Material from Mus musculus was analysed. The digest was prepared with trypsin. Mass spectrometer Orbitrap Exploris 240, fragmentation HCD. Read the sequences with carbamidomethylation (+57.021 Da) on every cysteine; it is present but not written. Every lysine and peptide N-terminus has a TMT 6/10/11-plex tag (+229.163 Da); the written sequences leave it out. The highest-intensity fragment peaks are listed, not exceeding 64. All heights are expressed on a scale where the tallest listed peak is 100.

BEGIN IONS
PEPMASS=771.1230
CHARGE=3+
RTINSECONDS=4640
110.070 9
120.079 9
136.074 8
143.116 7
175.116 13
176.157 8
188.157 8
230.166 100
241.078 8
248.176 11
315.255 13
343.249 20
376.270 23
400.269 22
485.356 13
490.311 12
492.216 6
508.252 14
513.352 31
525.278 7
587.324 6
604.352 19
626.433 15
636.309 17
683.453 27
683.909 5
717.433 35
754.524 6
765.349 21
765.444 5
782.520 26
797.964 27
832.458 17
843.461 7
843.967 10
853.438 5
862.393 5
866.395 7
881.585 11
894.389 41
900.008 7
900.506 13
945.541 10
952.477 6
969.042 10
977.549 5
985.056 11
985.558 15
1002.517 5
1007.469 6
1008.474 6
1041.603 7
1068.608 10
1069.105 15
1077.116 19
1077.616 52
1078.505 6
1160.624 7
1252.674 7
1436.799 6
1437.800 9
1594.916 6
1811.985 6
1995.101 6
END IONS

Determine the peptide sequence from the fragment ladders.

A precursor at m/z 771.1230 with charge 3+ means a neutral mass of 2310.347 Da.

y series, reading in from the C-terminus, initial value water plus a proton (19.018):
y1 376.270: +357.252 = K(+229.16)
y2 490.311: +114.041 = N
y3 604.352: +114.041 = N
y4 717.433: +113.081 = L/I
y5 832.458: +115.025 = D
y6 945.541: +113.083 = L/I
y8 1160.624: +215.083 = tentatively N + T, or Q + S, order unknown
From the last y ion to the whole peptide (MH+): 1150.73 = a gap that this step does not resolve

Stepping through the b ions from the N-terminus, beginning from a proton (1.007):
b1 343.249: +342.242 = L/I with the terminal +229.16
b2 400.269: +57.020 = G
b3 513.352: +113.083 = L/I
b4 626.433: +113.081 = L/I
b5 683.453: +57.020 = G
b6 782.520: +99.067 = V
b7 881.585: +99.065 = V
b ion 1594.916: +713.331 = a gap that this step does not resolve

The complement of y 1160.624 lies 270.15 from b 881.585: tentatively N + R, order unknown

From these steps alone: LGLLGVV[270.15 Da][215.083 Da]LDLNNK. L is written for L/I.

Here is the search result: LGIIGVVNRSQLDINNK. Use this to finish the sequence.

Gap 270.15 -> NR (270.144)
Gap 215.083 -> SQ (215.091)
Its calculated mass is 2310.379 Da, and the precursor gives 2310.347.

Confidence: confident
Peak annotations: 376.270 y1, 490.311 y2, 604.352 y3, 717.433 y4, 832.458 y5, 945.541 y6, 1160.624 y8, 843.461 y13^2, 900.008 y14^2, 985.056 y16^2, 343.249 b1, 400.269 b2, 513.352 b3, 626.433 b4, 683.453 b5, 782.520 b6, 881.585 b7, 683.909 b11^2, 1594.916 b13, 797.964 b13^2, 587.324 y3-NH3, 315.255 a1, 485.356 a3, 754.524 a6, 765.444 precursor-NH3^3, 230.166 cleaved tag, 843.967 y13^2 iso1, 900.506 y14^2 iso1, 985.558 y16^2 iso1